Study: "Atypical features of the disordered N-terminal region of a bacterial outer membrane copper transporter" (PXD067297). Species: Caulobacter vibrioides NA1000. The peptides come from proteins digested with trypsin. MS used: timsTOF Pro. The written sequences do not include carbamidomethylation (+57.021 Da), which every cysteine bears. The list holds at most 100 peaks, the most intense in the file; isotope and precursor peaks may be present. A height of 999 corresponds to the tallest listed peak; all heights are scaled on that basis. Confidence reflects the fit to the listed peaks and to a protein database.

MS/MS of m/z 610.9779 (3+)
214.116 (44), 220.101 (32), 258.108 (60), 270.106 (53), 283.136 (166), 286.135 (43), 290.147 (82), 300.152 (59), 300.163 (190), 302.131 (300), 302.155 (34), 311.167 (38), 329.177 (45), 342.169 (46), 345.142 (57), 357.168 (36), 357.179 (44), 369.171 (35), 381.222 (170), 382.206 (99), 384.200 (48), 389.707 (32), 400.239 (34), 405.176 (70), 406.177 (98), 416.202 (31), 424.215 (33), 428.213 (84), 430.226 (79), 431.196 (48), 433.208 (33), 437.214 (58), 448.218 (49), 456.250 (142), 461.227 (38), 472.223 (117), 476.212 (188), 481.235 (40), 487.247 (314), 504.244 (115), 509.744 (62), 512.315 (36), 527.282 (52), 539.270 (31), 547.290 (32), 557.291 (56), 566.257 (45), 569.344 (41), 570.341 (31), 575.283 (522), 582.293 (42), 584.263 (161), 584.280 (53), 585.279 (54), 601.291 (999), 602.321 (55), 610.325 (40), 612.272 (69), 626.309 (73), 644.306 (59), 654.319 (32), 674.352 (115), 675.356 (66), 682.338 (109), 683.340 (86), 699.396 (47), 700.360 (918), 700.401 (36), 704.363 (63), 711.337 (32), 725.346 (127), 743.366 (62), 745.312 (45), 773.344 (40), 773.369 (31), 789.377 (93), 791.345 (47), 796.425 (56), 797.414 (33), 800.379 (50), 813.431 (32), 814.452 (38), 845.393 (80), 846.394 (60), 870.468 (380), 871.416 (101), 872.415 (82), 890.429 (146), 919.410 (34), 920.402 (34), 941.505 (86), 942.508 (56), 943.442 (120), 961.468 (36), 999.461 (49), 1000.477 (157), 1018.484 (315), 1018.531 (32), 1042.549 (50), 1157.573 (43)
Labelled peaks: 302.131 [y3], 430.226 [y4], 487.247 [y5], 601.291 [y6], 700.360 [y7], 813.431 [y8], 870.468 [y9], 941.505 [y10], 1042.549 [y11], 1157.573 [y12], 290.147 [b3], 405.176 [b4], 476.212 [b5], 575.283 [b6], 674.352 [b7], 789.377 [b8], 890.429 [b9], 961.468 [b10], 1018.484 [b11], 584.263 [y6-17], 682.338 [y7-18], 342.169 [y7-17^2], 796.425 [y8-17], 943.442 [b10-18], 1000.477 [b11-18], 448.218 [a5], 547.290 [a6], 214.116 [VN internal], 258.108 [AAD internal], 300.163 [NGK internal], 345.142 [DTAG internal], 675.356 [b7+i], 683.340 [y7-18+i], 942.508 [y10+i]
Top hit: FAADAVVDTAGIVNGKPGE, very high
Mods: none
Formula: C80H127N21O28
Theoretical neutral mass: 1829.9159 Da
Intensity explained: 62%
Bond coverage: 14 of 18
Protein: TonB-dependent outer membrane receptor ChvT (chvT, A0A0H3CCA6)
Residues: 538-556
Observed mass: 1829.912 Da
Specificity: one end was not made by the enzyme